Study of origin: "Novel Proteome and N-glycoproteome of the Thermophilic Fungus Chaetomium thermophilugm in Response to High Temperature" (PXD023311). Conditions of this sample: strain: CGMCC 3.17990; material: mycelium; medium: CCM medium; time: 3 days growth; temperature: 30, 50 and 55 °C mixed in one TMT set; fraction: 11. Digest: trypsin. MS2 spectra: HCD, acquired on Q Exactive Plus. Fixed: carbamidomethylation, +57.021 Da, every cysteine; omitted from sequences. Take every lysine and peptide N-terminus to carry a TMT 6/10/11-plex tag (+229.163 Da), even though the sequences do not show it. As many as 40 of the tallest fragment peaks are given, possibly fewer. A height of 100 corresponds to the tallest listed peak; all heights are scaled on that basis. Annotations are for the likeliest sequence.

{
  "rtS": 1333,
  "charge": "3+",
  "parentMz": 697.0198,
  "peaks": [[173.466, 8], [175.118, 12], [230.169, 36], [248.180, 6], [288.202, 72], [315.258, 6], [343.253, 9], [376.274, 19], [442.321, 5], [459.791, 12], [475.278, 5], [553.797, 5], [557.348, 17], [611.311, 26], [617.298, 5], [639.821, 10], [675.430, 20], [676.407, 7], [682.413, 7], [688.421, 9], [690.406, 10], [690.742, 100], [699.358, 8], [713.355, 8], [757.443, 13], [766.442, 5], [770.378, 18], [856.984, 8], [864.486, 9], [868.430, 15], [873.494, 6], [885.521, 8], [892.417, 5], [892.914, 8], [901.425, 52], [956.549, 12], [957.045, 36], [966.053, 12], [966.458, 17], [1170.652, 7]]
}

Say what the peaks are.
175.12 (y1 +R); 288.20 (y2 +L); 868.43 (y7); 553.80 (b5^2); 611.31 (b6^2 +N[Deamidated]); 639.82 (b7^2 +G); 713.36 (b8^2 +F); 770.38 (b9^2 +N); 901.43 (b11^2 +FD); 892.42 (b11-H2O^2); 892.91 (b11-NH3^2); 230.17 (cleaved tag)

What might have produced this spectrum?
KTCEEN[Deamidated]GFNFDLR
P(correct): 99%

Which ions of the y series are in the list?
y1, y2 and y7.

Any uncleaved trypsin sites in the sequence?
Missed cleavage count: 1; located after K1.

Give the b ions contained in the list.
b5, b6, b7, b8, b9 and b11.

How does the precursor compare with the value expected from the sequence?
The deviation from the calculated m/z of 697.0190 is +1.1 ppm.